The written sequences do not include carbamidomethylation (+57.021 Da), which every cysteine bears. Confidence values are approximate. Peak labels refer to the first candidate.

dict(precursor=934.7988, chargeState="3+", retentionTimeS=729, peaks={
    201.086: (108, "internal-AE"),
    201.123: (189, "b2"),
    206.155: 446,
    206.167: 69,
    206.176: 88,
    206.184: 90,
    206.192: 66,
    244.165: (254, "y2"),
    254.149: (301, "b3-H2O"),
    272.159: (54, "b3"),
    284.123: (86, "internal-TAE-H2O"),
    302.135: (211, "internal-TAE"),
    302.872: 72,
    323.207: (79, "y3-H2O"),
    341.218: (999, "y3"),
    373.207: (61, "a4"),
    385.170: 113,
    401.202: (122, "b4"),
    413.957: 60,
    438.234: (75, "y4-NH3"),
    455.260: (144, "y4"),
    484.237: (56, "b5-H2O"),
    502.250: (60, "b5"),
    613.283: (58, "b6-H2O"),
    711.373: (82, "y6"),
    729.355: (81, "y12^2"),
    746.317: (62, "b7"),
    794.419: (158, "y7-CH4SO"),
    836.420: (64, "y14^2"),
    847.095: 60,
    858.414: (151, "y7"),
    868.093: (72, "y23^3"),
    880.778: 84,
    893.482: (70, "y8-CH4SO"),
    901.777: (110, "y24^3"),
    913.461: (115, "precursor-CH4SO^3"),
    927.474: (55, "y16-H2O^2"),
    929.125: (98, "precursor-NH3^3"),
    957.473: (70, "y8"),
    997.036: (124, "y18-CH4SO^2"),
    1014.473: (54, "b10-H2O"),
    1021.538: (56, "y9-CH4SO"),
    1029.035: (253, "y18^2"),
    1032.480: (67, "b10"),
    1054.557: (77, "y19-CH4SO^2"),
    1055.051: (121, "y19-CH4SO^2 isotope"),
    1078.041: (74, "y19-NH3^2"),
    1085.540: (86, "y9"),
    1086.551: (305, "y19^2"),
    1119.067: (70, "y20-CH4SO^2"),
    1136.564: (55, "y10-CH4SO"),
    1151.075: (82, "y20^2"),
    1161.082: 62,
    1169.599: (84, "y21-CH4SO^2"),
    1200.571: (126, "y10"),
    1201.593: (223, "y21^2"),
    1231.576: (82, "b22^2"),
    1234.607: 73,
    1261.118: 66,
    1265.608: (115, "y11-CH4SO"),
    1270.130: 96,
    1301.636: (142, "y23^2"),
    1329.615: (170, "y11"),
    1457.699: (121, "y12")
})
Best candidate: VTAETEN(deam)GKTVTIKEDQVM(ox)QQNPPK (confidence 99%)
Chemical formula: C117H196N32O45S
Monoisotopic mass: 2801.3753 Da
Protein: Myosin-6 (Myh6, Q02566)
Residues: 59-83
Order not fixed by the main ion series: G8-T10, T12-I13, P24-K25

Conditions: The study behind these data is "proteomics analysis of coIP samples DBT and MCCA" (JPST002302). This sample is of Mus musculus origin. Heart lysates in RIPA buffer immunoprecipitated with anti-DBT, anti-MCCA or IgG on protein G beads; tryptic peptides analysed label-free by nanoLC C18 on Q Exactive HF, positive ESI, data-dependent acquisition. Recorded for this sample: treatment: anti-MCCA antibody pull-down. The digestion used trypsin. Peptide fragmentation: HCD.